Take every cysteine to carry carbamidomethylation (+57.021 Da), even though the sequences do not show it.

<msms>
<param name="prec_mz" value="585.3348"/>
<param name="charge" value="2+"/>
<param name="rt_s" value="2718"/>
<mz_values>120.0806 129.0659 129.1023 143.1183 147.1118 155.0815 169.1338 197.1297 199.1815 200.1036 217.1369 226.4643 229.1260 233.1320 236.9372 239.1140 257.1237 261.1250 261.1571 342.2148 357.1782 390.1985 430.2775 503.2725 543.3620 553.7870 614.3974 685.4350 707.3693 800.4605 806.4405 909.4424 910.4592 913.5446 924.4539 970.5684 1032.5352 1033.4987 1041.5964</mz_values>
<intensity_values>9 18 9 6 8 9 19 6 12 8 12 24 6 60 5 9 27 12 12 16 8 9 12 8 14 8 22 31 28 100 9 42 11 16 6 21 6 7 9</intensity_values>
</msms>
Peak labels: 129.0659 b2, 200.1036 b3, 239.1140 b4-H2O, 257.1237 b4, 342.2148 y3-NH3, 357.1782 int(AGID), 430.2775 y4, 543.3620 y5, 614.3974 y6, 685.4350 y7, 800.4605 y8, 913.5446 y9, 970.5684 y10, 1041.5964 y11
Peptide call: GAAGIDAALAALR, 99%
Formula: C50H88N16O16; Precursor error: -1.2 ppm; Backbone bonds with an ion: 8 of 12; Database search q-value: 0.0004; Residues the ladder does not order: G1-A2, A10-R13

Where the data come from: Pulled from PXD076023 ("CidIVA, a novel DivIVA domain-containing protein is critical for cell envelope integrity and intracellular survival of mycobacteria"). Sample conditions: organism: Mycobacterium smegmatis; material: cell lysate immunoprecipitate; treatment: anti-FLAG pull-down; time: 12 h growth. Protein digestion was performed with trypsin. Fragment spectra were generated by HCD and measured on orbitrap.